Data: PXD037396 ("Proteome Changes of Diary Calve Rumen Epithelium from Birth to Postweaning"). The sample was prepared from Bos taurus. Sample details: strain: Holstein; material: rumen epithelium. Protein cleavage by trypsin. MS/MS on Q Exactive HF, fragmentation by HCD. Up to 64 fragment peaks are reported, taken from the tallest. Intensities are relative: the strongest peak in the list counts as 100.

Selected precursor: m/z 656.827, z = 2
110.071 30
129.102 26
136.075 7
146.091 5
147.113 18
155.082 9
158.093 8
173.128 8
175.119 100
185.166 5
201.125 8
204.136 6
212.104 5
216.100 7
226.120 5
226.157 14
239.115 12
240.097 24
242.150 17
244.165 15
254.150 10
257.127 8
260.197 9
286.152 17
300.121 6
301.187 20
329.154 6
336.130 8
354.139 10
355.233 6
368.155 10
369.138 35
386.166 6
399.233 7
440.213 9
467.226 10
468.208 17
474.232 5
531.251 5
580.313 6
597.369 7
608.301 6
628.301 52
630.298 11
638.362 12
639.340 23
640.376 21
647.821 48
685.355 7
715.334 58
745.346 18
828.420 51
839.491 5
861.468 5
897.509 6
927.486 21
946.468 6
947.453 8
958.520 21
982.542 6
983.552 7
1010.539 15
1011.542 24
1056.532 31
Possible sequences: {"QQEVISPGPSDR": "99%"}
Modified residues: none
Explained intensity: 54%
Taxon: Bos taurus
Precursor neutral mass: 1311.639 Da
Cleavage: one end was not made by the enzyme
Fragment annotation: 175.119 = y1, 474.232 = y4, 531.251 = y5, 628.301 = y6, 715.334 = y7, 828.420 = y8, 927.486 = y9, 1056.532 = y10, 257.127 = b2, 386.166 = b3, 685.355 = b6, 158.093 = y1-NH3, 239.115 = b2-H2O, 240.097 = b2-NH3, 368.155 = b3-H2O, 369.138 = b3-NH3, 467.226 = b4-H2O, 468.208 = b4-NH3, 580.313 = b5-H2O, 647.821 = p-H2O^2, 155.082 = int(PG), 173.128 = int(IS-CO), 201.125 = int(IS), 300.121 = int(PSD)